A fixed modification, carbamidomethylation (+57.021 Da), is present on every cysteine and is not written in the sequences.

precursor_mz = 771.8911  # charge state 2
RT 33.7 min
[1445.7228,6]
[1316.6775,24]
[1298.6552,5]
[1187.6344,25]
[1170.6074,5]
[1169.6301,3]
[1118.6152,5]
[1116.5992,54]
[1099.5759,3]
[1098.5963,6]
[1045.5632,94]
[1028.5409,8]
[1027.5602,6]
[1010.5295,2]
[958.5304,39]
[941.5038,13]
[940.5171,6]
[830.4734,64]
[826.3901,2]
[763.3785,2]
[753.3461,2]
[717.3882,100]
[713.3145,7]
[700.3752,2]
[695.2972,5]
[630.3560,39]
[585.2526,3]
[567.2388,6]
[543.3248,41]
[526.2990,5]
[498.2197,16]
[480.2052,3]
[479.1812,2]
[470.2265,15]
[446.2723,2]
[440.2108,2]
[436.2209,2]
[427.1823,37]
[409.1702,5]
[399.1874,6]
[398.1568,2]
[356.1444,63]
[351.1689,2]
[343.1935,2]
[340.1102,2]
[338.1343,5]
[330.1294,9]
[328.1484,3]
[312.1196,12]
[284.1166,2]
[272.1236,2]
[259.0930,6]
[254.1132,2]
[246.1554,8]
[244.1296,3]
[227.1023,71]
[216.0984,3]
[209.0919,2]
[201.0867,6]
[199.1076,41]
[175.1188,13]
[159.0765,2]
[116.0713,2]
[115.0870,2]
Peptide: PEEAASQLSSPSLAR, probability 99%
Modified residues: none | Chemical formula: C64H107N19O25 | Matched intensity: 96% | From protein: Homeobox protein Hox-B5 (HOXB5, P09067) | Taxon: Homo sapiens | Measured neutral mass: 1541.768 Da
Peak annotations: int. AS (159.0765); y_1 (175.1188); a_2 (199.1076); int. EA (201.0867); b_2-H2O (209.0919); int. SQ (216.0984); b_2 (227.1023); y_2 (246.1554); int. EAA-H2O (254.1132); int. EE (259.0930); int. EAA (272.1236); int. EEA-H2O (312.1196); a_3 (328.1484); int. EEA (330.1294); b_3-H2O (338.1343); b_3 (356.1444); a_4 (399.1874); b_4-H2O (409.1702); b_4 (427.1823); y_4 (446.2723); a_5 (470.2265); b_5-H2O (480.2052); b_5 (498.2197); y_5-NH3 (526.2990); y_5 (543.3248); b_6-H2O (567.2388); b_6 (585.2526); y_6 (630.3560); b_7-H2O (695.2972); b_7 (713.3145); y_7 (717.3882); precursor-NH3++ (763.3785); b_8 (826.3901); y_8 (830.4734); y_9-H2O (940.5171); y_9-NH3 (941.5038); y_9 (958.5304); y_10-H2O (1027.5602); y_10-NH3 (1028.5409); y_10 (1045.5632); y_11-H2O (1098.5963); y_11-NH3 (1099.5759); y_11 (1116.5992); y_12-H2O (1169.6301); y_12-NH3 (1170.6074); y_12 (1187.6344); y_13 (1316.6775); y_14 (1445.7228)

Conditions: The sample originates from Homo sapiens. Precursors were fragmented using HCD.